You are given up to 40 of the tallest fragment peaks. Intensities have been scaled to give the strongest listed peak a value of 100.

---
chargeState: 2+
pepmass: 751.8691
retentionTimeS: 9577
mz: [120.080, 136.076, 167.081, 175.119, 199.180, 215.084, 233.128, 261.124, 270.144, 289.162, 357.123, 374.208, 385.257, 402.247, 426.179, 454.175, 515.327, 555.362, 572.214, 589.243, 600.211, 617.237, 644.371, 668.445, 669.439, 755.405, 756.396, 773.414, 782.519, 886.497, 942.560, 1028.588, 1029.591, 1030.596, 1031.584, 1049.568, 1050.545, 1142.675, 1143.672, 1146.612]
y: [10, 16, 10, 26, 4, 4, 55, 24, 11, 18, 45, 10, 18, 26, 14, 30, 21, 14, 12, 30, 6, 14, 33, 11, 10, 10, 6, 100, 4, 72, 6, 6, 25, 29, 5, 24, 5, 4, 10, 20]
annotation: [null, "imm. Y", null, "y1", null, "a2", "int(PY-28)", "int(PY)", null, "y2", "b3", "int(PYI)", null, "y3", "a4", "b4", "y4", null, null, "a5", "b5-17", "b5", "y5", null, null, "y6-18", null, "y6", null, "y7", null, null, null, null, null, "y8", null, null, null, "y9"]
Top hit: (pyro)-QMNPYIEEILNR
Chance of being right: 99%
Alternatives: none
Mods: cyclisation to pyroglutamate on the N-terminus
Formula: C66H103N17O21S
Theoretical neutral mass: 1501.7235 Da
Error: +0.1 ppm
Measured neutral mass: 1501.724 Da
Residues the ladder does not order: Q1-N3
Likely co-fragmented peptide: VSTALSC(cam)LLGLPLR [z=2] - y3 385.257, y5 555.362, y6 668.445, y9 1028.588

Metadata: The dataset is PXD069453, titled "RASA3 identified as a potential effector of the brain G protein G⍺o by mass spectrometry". The sample under study is from Mus musculus. The digestion used trypsin. The instrument used was Q Exactive Plus.